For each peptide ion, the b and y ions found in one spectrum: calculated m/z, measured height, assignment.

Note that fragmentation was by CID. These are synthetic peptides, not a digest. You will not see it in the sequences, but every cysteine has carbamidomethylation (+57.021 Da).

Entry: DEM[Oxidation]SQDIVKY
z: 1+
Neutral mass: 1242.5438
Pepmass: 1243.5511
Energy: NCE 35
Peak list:
392.112 1999 (b(3)+)
409.245 600 (y(3)+)
479.144 900 (b(4)+)
522.329 2400 (y(4)+)
607.203 2199 (b(5)+)
637.356 1899 (y(5)+)
722.230 5800 (b(6)+)
765.414 800 (y(6)+)
835.314 9999 (b(7)+)
852.446 4499 (y(7)+)
934.382 9799 (b(8)+)
999.482 4699 (y(8)+)
1062.477 3798 (b(9)+)
1128.524 8100 (y(9)+)

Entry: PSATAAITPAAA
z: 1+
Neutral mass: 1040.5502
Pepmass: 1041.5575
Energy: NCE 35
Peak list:
329.182 500 (y(4)+)
357.177 300 (b(4)+)
428.214 600 (b(5)+)
430.230 500 (y(5)+)
499.251 1800 (b(6)+)
543.314 100 (y(6)+)
612.335 2900 (b(7)+)
614.351 300 (y(7)+)
685.388 1200 (y(8)+)
713.383 9999 (b(8)+)
810.436 300 (b(9)+)
857.473 300 (y(10)+)
881.473 1800 (b(10)+)
952.510 7001 (b(11)+)

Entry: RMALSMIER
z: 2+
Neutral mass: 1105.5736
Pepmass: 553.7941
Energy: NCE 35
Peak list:
175.119 4082 (y(1)+)
274.647 612 (y(4)++)
288.149 408 (b(2)+)
304.162 816 (y(2)+)
318.163 408 (y(5)++)
345.675 408 (b(6)++)
359.186 1020 (b(3)+)
374.705 204 (y(6)++)
402.217 408 (b(7)++)
417.246 1020 (y(3)+)
466.738 816 (b(8)++)
472.270 2041 (b(4)+)
475.744 816 (y(8)++)
548.286 612 (y(4)+)
559.302 408 (b(5)+)
635.318 1020 (y(5)+)
690.343 3264 (b(6)+)
748.402 1224 (y(6)+)
803.427 3264 (b(7)+)
819.439 1837 (y(7)+)
932.469 9999 (b(8)+)
950.480 2856 (y(8)+)

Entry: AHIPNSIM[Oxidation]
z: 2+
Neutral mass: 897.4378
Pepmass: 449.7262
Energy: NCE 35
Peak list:
166.053 4699 (y(1)+)
209.103 200 (b(2)+)
279.137 500 (y(2)+)
322.187 1000 (b(3)+)
366.169 400 (y(3)+)
367.203 400 (b(7)++)
419.240 100 (b(4)+)
533.283 400 (b(5)+)
577.265 700 (y(5)+)
620.315 500 (b(6)+)
690.349 100 (y(6)+)
733.399 9999 (b(7)+)

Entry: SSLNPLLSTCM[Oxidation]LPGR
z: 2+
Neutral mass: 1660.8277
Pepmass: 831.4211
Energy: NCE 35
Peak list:
329.193 2800 (y(3)+)
402.198 700 (b(4)+)
442.277 700 (y(4)+)
499.251 100 (b(5)+)
525.757 200 (y(9)++)
589.313 500 (y(5)+)
612.335 800 (b(6)+)
630.826 3200 (y(11)++)
687.847 1400 (y(12)++)
725.419 2400 (b(7)+)
749.343 1500 (y(6)+)
787.905 300 (y(14)++)
812.451 700 (b(8)+)
850.391 2199 (y(7)+)
913.499 300 (b(9)+)
937.423 9999 (y(8)+)
1050.507 2700 (y(9)+)
1073.530 200 (b(10)+)
1163.591 500 (y(10)+)
1220.565 400 (b(11)+)
1260.644 5200 (y(11)+)
1333.649 2500 (b(12)+)
1374.687 200 (y(12)+)
1430.702 100 (b(13)+)
1487.723 100 (b(14)+)

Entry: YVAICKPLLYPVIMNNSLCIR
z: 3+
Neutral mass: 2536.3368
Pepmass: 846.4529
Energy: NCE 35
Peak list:
263.139 260 (b(2)+)
288.203 519 (y(2)+)
324.679 260 (y(5)++)
334.176 519 (b(3)+)
381.700 260 (y(6)++)
438.721 260 (y(7)++)
447.260 519 (b(4)+)
448.234 2337 (y(3)+)
473.265 519 (b(8)++)
504.242 649 (y(8)++)
529.807 260 (b(9)++)
560.784 779 (y(9)++)
561.318 1817 (y(4)+)
607.291 649 (b(5)+)
610.318 649 (y(10)++)
611.339 1299 (b(10)++)
648.350 1948 (y(5)+)
658.844 6362 (y(11)++)
659.865 2077 (b(11)++)
709.399 2337 (b(12)++)
735.386 909 (b(6)+)
740.376 2727 (y(12)++)
762.393 2727 (y(6)+)
765.941 3117 (b(13)++)
796.918 2077 (y(13)++)
831.461 4284 (b(14)++)
832.439 1817 (b(7)+)
853.460 390 (y(14)++)
876.436 3635 (y(7)+)
888.483 2208 (b(15)++)
901.986 1039 (y(15)++)
945.523 2597 (b(8)+)
966.034 649 (y(16)++)
989.020 3247 (b(17)++)
1007.476 3247 (y(8)+)
1046.049 4545 (y(17)++)
1058.607 2077 (b(9)+)
1102.591 1169 (y(18)++)
1120.560 2597 (y(9)+)
1125.578 2727 (b(19)++)
1138.110 1559 (y(19)++)
1182.120 9999 (b(20)++)
1187.644 390 (y(20)++)
1219.629 649 (y(10)+)
1221.670 4155 (b(10)+)
1316.681 1169 (y(11)+)
1318.723 390 (b(11)+)
1417.791 909 (b(12)+)
1479.745 130 (y(12)+)
1530.875 260 (b(13)+)